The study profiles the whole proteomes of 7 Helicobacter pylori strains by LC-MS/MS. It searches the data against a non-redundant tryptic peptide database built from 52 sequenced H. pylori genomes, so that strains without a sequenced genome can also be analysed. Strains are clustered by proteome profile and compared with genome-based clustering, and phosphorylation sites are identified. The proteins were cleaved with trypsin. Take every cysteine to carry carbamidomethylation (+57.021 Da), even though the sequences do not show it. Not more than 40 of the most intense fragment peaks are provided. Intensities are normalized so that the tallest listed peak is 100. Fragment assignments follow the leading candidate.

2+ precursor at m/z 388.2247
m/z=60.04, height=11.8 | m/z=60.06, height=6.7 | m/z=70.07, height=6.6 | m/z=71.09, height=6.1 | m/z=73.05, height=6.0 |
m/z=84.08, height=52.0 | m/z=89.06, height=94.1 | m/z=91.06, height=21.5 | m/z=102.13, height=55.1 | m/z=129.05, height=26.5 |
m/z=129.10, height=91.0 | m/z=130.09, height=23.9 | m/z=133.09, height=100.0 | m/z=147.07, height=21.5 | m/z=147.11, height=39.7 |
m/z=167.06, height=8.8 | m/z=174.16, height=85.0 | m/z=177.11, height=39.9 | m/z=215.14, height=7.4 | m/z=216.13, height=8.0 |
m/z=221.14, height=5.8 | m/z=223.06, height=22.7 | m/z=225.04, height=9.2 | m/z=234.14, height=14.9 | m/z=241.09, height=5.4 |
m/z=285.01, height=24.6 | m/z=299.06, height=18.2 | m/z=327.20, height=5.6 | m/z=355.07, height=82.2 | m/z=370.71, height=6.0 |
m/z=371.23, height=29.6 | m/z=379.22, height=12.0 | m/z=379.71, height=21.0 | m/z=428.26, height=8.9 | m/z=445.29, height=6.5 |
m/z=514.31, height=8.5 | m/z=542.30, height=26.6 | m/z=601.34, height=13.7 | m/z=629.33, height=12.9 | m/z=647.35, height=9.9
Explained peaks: y1-H2O 129.10, K-NH3 immonium 84.08, y1 147.11, b5 542.30, y1-NH3 130.09, p-NH3^2 379.71, y2 234.14, a6 601.34, b6 629.33, p-H2O^2 379.22, S immonium 60.04, b4 428.26, a5 514.31, y2-H2O 216.13
Possible sequences:
- RLTGNSK, probability 90%
PTMs: none; Formula: C31H58N12O11; Calculated monoisotopic mass: 774.4348 Da; Matched intensity: 33%; Protein: Small ribosomal subunit protein bS18 (rpsR, P66459); Protein's organism: Helicobacter pylori; Order not fixed by the main ion series: R1-G4